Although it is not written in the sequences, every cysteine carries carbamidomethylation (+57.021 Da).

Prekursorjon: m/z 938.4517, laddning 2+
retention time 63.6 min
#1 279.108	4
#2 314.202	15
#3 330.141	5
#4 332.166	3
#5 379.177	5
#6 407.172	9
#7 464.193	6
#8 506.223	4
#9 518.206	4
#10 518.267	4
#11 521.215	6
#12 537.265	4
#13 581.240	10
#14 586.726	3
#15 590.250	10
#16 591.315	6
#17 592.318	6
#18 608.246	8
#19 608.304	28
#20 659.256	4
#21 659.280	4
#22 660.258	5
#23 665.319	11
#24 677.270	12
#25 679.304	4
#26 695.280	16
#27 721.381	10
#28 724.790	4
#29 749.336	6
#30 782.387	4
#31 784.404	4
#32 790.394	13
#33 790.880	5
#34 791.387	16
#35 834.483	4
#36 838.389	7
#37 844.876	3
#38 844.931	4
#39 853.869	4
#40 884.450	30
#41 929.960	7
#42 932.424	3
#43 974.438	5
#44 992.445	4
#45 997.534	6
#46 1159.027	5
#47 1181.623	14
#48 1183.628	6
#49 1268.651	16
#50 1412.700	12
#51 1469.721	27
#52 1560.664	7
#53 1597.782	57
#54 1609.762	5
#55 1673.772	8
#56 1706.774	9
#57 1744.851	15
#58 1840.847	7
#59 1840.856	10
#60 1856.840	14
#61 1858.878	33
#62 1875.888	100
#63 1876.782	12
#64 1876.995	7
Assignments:
| m/z | ion |
|---|---|
| 330.141 | internal QGGS |
| 379.177 | a(3) |
| 407.172 | b(3) |
| 464.193 | b(4) |
| 521.215 | b(5) |
| 591.315 | y(10)^2 |
| 608.246 | b(6) |
| 608.304 | y(5) |
| 677.270 | b(7)-18 |
| 695.280 | b(7) |
| 721.381 | y(6) |
| 790.394 | y(15)-18^2 |
| 790.880 | y(15)-17^2 |
| 884.450 | y(7) |
| 974.438 | b(10)-18 |
| 992.445 | b(10) |
| 997.534 | y(8) |
| 1181.623 | y(10) |
| 1268.651 | y(11) |
| 1412.700 | y(13) |
| 1469.721 | y(14) |
| 1597.782 | y(15) |
| 1744.851 | y(16) |
| 1875.888 | precursor |
Top candidate: MFQGGSSPSIYITCTVK
Est. probability: 99%
Competing matches: nothing close
Mods: only the fixed ones; Chemical formula: C82H130N20O26S2; Theoretical neutral mass: 1874.8907 Da; Precursor error: -1.0 ppm; Share of listed intensity explained: 59%; Bond coverage: 11 of 16; Neutral mass: 1874.889 Da

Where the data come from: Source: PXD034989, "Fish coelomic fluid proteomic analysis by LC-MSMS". The enzyme used for digestion was trypsin. The measurements were made on timsTOF Pro.